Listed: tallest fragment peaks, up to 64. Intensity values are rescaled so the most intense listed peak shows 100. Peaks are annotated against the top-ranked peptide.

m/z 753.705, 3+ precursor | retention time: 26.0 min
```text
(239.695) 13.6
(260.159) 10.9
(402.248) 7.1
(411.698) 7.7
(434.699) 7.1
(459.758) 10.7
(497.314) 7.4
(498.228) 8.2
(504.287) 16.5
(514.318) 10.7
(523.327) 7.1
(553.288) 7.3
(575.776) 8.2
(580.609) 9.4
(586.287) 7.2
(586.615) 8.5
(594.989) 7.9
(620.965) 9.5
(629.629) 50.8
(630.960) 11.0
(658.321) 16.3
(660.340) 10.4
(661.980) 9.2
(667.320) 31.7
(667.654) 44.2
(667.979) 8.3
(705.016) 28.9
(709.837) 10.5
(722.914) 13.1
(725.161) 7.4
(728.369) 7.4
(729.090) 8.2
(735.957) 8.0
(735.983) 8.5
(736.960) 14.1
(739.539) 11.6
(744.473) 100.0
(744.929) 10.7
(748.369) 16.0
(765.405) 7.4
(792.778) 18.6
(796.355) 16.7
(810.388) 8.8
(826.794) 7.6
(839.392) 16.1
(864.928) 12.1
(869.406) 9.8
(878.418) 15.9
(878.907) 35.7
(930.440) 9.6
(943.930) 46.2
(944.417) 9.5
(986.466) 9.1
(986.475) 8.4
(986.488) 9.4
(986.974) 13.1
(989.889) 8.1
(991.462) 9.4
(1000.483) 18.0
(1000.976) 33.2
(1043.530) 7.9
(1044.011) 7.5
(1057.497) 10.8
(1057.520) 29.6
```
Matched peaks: b19++ (943.930), b20++ 13C (1000.976), b7+ (667.320), b20++ (1000.483), b8+ (796.355), y4+ (504.287), b18++ (878.418), y2+ (260.159), b18-H2O++ (869.406), b20-H2O++ (991.462), b11++ (498.228), y6+ (728.369)
Hits:
1. [Gln->pyro-Glu]-QRADVGGEAAGTAINHSHMLLQ (highly likely, 90%)
Monoisotopic mass: 2258.0862 Da; Bonds covered: 7 of 21; Protein: BTB/POZ domain-containing protein 17 (Btbd17, Q9DB72); Organism: Mus musculus; Observed mass: 2258.093 Da

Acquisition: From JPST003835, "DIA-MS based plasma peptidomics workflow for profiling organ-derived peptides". The sample was obtained from Mus musculus. Sample details: material: cerebellum; extract: endogenous peptide extract. A protease was not used on the sample before the peptides were measured. Instrument used: timsTOF HT.